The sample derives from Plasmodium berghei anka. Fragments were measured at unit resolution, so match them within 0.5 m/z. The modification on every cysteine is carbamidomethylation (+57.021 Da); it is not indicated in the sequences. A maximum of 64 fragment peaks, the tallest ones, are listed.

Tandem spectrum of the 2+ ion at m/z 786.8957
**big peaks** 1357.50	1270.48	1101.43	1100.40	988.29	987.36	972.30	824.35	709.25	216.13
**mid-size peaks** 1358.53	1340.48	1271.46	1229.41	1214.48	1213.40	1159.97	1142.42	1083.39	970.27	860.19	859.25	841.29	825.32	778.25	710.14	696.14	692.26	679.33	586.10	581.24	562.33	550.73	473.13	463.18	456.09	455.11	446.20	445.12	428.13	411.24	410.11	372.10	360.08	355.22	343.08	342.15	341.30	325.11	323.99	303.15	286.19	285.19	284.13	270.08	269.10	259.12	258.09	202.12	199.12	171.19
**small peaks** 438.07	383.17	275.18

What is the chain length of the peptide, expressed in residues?
Residue count: 13.

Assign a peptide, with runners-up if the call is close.
TNSGLLYDFVCRK (99%)

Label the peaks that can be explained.
199.12: b2-NH3
216.13: b2
275.18: a3
303.15: y2 or b3
342.15: b4-H2O
343.08: b4-NH3
360.08: b4
445.12: a5 or y3-H2O
455.11: b5-H2O
463.18: y3
473.13: b5
550.73: y8++
562.33: y4
586.10: b6
679.33: y11++
692.26: y5-NH3
709.25: y5
710.14: y5 isotope
824.35: y6
825.32: y6 isotope
970.27: y7-NH3
987.36: y7
988.29: y7 isotope
1083.39: y8-NH3
1100.40: y8
1101.43: y8 isotope
1213.40: y9
1214.48: y9 isotope
1270.48: y10 or b11
1340.48: y11-NH3
1357.50: y11
1358.53: y11 isotope

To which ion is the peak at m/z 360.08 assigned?
Ion: b4. m/z: 360.08. Corresponds to the first 4 residues (TNSG), charge 1+.

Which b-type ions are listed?
b2, b4, b5 and b6.

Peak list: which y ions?
y3, y4, y5, y6, y7, y8, y9 and y11.